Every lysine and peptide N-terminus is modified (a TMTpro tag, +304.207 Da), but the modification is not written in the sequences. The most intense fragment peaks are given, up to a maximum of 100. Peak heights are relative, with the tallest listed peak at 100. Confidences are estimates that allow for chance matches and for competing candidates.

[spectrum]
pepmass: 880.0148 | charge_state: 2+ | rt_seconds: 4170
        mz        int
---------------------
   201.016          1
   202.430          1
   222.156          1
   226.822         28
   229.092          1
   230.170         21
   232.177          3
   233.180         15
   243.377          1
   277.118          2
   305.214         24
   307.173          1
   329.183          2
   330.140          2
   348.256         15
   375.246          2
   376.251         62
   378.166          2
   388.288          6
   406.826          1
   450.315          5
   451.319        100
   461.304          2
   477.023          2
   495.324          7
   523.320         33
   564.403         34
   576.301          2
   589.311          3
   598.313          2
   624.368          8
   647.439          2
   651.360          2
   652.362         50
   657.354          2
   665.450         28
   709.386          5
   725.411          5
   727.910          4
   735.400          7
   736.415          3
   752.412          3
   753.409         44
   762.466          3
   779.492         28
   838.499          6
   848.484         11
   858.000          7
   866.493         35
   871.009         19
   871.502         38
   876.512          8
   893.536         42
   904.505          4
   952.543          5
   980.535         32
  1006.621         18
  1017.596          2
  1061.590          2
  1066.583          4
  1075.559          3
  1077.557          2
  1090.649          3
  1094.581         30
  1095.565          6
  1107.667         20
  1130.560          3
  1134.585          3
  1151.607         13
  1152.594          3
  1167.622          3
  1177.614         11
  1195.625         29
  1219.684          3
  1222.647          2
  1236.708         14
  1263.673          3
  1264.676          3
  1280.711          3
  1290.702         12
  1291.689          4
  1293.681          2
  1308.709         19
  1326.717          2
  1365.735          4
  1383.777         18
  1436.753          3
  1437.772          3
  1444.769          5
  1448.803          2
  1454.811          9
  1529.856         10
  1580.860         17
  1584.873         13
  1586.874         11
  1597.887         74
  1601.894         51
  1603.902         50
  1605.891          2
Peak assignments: 451.319 is y1 +K, 564.403 is y2 +I, 665.450 is y3 +T, 779.492 is y4 +N, 893.536 is y5 +N, 1006.621 is y6 +L, 1107.667 is y7 +T, 1236.708 is y8 +E, 1383.777 is y9 +F, 376.251 is b1 +A, 523.320 is b2 +F, 652.362 is b3 +E, 753.409 is b4 +T, 866.493 is b5 +L, 980.535 is b6 +N, 1094.581 is b7 +N, 1195.625 is b8 +T, 1308.709 is b9 +I, 647.439 is y3-H2O, 762.466 is y4-NH3, 876.512 is y5-NH3, 1090.649 is y7-NH3, 1219.684 is y8-NH3, 735.400 is b4-H2O, 848.484 is b5-H2O, 1077.557 is b7-NH3, 1177.614 is b8-H2O, 1290.702 is b9-H2O, 1291.689 is b9-NH3, 348.256 is a1, 495.324 is a2, 624.368 is a3, 725.411 is a4, 838.499 is a5, 952.543 is a6, 1066.583 is a7, 1280.711 is a9, 871.009 is precursor-H2O²⁺, 871.502 is precursor-NH3²⁺, 229.092 is int NN, 277.118 is int FE, 329.183 is int TLN, 330.140 is int NNT, 378.166 is int FET, 305.214 is cleaved tag
Hits:
1. AFETLNNTIK [99%]
Mods: only the fixed ones; Formula: C67[13C]14H133N15[15N]4O23; Precursor mass error: -1.3 ppm; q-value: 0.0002; Measured neutral mass: 1758.015 Da; Order taken from the database: none

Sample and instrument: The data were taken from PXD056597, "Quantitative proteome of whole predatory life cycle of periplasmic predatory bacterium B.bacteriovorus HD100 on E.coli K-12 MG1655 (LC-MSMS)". The sample material stems from Bdellovibrio bacteriovorus HD100. Recorded for this sample: strain: HD100 and K-12 MG1655; material: cell pellet; genotype: wild type; medium: Ca/HEPES buffer. Digest: trypsin. Which instrument? Orbitrap Fusion Lumos.